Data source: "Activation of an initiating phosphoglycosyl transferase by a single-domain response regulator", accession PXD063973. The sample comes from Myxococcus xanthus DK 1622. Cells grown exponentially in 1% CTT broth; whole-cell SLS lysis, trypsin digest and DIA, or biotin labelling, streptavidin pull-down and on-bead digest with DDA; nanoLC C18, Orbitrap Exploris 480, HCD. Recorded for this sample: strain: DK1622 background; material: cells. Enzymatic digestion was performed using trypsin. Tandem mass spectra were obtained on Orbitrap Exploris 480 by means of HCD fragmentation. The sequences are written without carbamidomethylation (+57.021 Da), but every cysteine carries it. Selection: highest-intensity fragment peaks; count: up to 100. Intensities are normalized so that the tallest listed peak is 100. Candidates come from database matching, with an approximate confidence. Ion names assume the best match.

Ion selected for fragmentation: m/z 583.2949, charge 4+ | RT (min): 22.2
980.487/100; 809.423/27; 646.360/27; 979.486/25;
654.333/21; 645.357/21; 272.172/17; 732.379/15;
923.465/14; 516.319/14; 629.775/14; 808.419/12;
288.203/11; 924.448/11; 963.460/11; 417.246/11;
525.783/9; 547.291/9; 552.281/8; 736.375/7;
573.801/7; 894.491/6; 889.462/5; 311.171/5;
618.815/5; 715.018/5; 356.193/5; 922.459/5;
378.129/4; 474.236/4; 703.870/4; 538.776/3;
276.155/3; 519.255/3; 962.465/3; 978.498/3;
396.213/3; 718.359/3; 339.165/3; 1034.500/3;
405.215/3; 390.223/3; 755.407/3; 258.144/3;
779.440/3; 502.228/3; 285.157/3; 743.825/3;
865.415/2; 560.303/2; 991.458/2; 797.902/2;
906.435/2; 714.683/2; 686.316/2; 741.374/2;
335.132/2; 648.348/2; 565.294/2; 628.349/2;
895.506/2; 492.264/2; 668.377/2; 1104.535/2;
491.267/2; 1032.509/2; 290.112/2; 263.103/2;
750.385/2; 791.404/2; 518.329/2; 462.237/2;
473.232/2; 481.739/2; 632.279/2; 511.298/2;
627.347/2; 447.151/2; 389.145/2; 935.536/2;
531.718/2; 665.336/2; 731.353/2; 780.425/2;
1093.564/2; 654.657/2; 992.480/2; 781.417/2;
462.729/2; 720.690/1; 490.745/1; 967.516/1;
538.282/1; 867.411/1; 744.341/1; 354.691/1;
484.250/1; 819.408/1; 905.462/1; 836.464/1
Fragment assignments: 276.155 = y(2), 525.783 = y(9)²⁺, 618.815 = y(11)²⁺, 654.333 = y(12)²⁺, 703.870 = y(13)²⁺, 732.379 = y(14)²⁺, 797.902 = y(15)²⁺, 720.690 = y(21)³⁺, 665.336 = b(7), 736.375 = b(8), 867.411 = b(9), 924.448 = b(10), 258.144 = y(2)-H2O, 718.359 = b(8)-H2O, 906.435 = b(10)-H2O, 538.776 = b(12)-H2O²⁺
Best match: GLQAHGTAMGVAADVRDYAAVEK (0.90)
PTMs: none; Backbone bonds with an ion: 9 of 22; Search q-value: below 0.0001; From protein: Oxidoreductase, short chain dehydrogenase/reductase family (MXAN_5838, Q1D048); Precursor neutral mass: 2329.150 Da; Order not shown by the fragments: G1-L2, Q3-T7, A13-D14, V15-V21, E22-K23
Likely also present: ALGNYEVELR [z=2] - 288.203 = y(2), 356.193 = b(4), 417.246 = y(3), 519.255 = b(5), 645.357 = y(5), 808.419 = y(6), 922.459 = y(7), 979.486 = y(8)